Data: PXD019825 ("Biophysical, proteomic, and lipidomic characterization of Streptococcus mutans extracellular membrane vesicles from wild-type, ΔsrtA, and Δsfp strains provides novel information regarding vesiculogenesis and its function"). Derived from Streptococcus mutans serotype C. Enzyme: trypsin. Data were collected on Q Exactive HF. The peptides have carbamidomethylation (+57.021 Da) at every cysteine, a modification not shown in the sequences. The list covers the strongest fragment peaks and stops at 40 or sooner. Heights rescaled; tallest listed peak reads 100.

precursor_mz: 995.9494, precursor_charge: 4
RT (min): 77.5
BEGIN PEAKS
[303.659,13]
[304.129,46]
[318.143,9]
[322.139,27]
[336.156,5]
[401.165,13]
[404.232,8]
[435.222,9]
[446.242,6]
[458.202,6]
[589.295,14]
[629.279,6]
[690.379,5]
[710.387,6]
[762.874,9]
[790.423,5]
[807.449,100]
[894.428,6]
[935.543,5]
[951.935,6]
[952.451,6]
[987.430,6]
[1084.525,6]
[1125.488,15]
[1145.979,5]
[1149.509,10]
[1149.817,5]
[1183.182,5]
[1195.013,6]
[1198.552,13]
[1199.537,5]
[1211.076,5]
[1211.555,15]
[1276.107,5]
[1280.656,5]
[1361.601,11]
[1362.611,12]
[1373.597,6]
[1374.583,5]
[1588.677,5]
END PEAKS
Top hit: SSFLTAPTSDLDKDDVGNSEDFDEDDETKPPFYKR
Chance of being right: 0.90
Modified residues: none
Precursor error: -1.9 ppm
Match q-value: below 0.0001
Precursor neutral mass: 3979.768 Da
Peak labels:
| m/z | ion |
|---|---|
| 304.129 | b3-H2O |
| 322.139 | b3 |
| 401.165 | internal-PTSD |
| 404.232 | y6²⁺ |
| 435.222 | b4 |
| 589.295 | b6-H2O |
| 629.279 | internal-PTSDLD |
| 710.387 | y5 |
| 762.874 | y12²⁺ |
| 790.423 | y6-NH3 |
| 807.449 | y6 |
| 935.543 | y7 |
| 1125.488 | y29³⁺ |
| 1280.656 | y10 |
| 1373.597 | y23²⁺ |
| 1588.677 | y27²⁺ |